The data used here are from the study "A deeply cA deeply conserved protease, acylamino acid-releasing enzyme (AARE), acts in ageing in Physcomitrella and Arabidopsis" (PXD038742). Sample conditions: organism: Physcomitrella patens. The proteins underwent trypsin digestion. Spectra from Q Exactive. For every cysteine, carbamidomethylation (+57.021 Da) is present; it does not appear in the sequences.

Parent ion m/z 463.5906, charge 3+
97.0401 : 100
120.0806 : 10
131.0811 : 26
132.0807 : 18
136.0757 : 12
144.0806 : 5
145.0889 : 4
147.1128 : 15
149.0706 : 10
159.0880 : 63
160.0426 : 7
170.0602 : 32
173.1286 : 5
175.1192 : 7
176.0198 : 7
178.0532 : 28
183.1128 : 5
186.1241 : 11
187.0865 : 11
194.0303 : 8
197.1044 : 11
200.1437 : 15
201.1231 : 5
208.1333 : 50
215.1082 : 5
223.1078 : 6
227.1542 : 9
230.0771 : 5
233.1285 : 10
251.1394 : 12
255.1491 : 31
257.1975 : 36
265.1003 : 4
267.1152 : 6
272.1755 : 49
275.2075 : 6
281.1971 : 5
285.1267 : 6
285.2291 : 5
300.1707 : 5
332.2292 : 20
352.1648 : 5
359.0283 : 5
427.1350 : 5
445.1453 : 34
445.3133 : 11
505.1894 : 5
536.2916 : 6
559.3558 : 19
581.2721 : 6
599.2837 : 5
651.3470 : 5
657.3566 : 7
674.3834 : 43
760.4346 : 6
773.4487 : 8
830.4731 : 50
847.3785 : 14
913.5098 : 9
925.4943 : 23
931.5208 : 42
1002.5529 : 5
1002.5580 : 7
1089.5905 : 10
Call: WISATGVDNIGKK
ID confidence: 0.99
Monoisotopic mass: 1387.7460 Da
Precursor error: +2.9 ppm
Explained intensity: 34%
Neutral mass: 1387.750 Da
Stretches of unproven order: W1-I2
Fragment matches: 147.1128: y1, 275.2075: y2, 332.2292: y3, 445.3133: y4, 559.3558: y5, 674.3834: y6, 773.4487: y7, 830.4731: y8, 931.5208: y9, 1002.5580: y10, 1089.5905: y11, 300.1707: b2, 257.1975: y2-H2O, 657.3566: y6-NH3, 913.5098: y9-H2O, 536.2916: y11-H2O(2+), 272.1755: a2